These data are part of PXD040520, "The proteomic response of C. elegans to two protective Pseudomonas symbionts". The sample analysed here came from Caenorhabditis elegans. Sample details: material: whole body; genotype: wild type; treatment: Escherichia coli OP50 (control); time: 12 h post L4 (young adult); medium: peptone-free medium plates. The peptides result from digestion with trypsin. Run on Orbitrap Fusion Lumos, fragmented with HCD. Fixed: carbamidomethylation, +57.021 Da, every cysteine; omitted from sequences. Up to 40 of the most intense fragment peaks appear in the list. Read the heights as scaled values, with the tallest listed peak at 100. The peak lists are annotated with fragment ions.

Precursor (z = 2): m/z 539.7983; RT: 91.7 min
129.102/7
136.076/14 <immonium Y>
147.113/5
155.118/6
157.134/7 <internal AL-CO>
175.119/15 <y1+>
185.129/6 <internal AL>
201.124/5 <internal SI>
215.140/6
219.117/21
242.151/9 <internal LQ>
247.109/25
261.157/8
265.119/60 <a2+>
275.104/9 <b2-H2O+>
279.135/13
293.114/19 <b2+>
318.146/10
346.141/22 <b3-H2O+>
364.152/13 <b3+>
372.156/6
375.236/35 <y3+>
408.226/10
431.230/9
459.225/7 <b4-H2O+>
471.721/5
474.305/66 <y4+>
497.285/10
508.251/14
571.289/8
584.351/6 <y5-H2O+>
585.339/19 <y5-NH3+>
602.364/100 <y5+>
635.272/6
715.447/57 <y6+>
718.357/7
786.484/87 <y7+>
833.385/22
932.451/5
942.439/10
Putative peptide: EYALQVSIR
Confidence: 99%
PTMs: none
Molecular formula: C48H79N13O15
Calculated monoisotopic mass: 1077.5819 Da
Precursor mass error: +0.2 ppm
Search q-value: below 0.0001
Protein match: Galectin (lec-5, G5EFI4)
Location: 219-227
Protein's organism: Caenorhabditis elegans
Order not fixed by the main ion series: E1-Y2, S7-I8
Another precursor seems to contribute: M[Oxidation]VDFYFNK, charge 2, m/z 540.25; its peaks: 147.113 is y1+; 261.157 is y2+; 408.226 is y3+; 571.289 is y4+; 718.357 is y5+; 833.385 is y6+; 932.451 is y7+